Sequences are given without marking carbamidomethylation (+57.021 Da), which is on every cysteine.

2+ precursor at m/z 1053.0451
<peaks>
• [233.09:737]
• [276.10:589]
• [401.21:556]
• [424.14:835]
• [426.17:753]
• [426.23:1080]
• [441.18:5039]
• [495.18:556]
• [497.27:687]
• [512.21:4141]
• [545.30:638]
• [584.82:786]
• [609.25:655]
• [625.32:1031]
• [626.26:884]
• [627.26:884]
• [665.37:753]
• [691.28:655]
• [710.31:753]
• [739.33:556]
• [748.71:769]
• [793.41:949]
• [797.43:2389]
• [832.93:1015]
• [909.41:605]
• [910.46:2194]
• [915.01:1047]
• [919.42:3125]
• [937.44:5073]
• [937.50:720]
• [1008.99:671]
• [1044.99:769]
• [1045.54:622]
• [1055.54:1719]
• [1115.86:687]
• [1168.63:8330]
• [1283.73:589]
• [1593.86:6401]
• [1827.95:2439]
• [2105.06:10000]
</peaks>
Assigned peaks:
y10 1168.63
y10(2+) 584.82
y15 1593.86
y15(2+) 797.43
y17 1827.95
b3 441.18
b4 512.21
b6 710.31
b9 937.44
b3-17 424.14
b4-17 495.18
b9-18 919.42
p 2105.06
PTGGL internal 426.23
Putative peptide: NYYAPTGGLPPQTQLLTDR
Confidence: 0.90
Alternatives: nothing close
PTMs: none
Theoretical neutral mass: 2104.0589 Da
Mass error: +7.9 ppm
Intensity explained: 70%
Bonds covered: 5 of 18
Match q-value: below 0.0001
Observed mass: 2104.076 Da
Order not shown by the fragments: N1-Y2, P5-T6, G7-L9, P10-R19

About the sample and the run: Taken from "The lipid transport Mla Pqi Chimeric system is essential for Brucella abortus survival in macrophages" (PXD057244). The biological source of the sample is Brucella abortus. Experimental condition: material: cell lysate; extract: Strep-tag affinity pull-down of MpcA (MagStrep XT beads). Protease for the digest: trypsin. Data were collected on timsTOF Pro.